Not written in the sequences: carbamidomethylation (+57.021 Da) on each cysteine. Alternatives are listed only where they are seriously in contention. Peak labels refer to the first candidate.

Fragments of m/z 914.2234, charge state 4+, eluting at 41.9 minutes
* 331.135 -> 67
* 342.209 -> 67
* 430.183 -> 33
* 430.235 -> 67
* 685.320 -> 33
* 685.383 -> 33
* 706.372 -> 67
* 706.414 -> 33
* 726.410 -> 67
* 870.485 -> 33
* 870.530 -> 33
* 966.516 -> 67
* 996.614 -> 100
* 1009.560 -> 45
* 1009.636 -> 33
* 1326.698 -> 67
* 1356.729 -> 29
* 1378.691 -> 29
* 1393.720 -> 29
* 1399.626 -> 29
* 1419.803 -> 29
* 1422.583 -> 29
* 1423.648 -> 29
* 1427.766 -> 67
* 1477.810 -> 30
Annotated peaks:
430.235: y4
966.516: y8
996.614: b10
1427.766: b15
Leading candidate: SIILGAQSILTGSADIVITGGAESMSNTPYYLPSAR (about even, 60%)

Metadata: Experimental condition: organism: Schwanniomyces etchellsii; strain: CECT 11406; material: yeast cells. Proteins were digested with trypsin. Recorded on TripleTOF 6600+.